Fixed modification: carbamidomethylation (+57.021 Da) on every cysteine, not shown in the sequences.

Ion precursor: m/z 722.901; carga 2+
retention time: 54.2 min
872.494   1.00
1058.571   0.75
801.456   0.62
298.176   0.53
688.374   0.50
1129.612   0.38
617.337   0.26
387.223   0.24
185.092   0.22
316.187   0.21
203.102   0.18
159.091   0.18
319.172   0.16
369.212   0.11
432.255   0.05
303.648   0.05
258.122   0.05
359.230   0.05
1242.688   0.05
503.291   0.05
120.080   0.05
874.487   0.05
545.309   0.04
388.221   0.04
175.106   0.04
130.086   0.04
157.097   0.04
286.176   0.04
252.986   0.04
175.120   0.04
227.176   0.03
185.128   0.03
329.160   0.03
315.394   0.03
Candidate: TTLAWALANALGSR
Posterior probability: 99%
Modifications: none
From protein: Fructose transport system kinase (RAM_46850, A0A9R0UFN7)
Protein's organism: Amycolatopsis mediterranei
Annotated peaks:
872.494   1.00 (y9)
1058.571   0.75 (y10)
801.456   0.62 (y8)
298.176   0.53 (b3-H2O)
688.374   0.50 (y7)
1129.612   0.38 (y11)
617.337   0.26 (y6)
387.223   0.24 (b4)
185.092   0.22 (b2-H2O)
316.187   0.21 (b3)
203.102   0.18 (b2)
159.091   0.18 (imm. W)
319.172   0.16 (y3)
369.212   0.11 (b4-H2O)
432.255   0.05 (y4)
303.648   0.05 (n/a)
258.122   0.05 (internal AW)
359.230   0.05 (a4)
1242.688   0.05 (y12)
503.291   0.05 (y5)
120.080   0.05 (n/a)
874.487   0.05 (n/a)
545.309   0.04 (n/a)
388.221   0.04 (n/a)
175.106   0.04 (a2)
130.086   0.04 (n/a)
157.097   0.04 (n/a)
286.176   0.04 (internal TLA)
252.986   0.04 (n/a)
175.120   0.04 (y1)
227.176   0.03 (n/a)
185.128   0.03 (internal LA)
329.160   0.03 (internal AWA)
315.394   0.03 (n/a)

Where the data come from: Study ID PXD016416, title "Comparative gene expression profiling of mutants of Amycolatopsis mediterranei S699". The sample analysed here came from Amycolatopsis mediterranei S699. Sample conditions: material: cells. Proteolysis was carried out with trypsin. The peptides were measured on Q Exactive.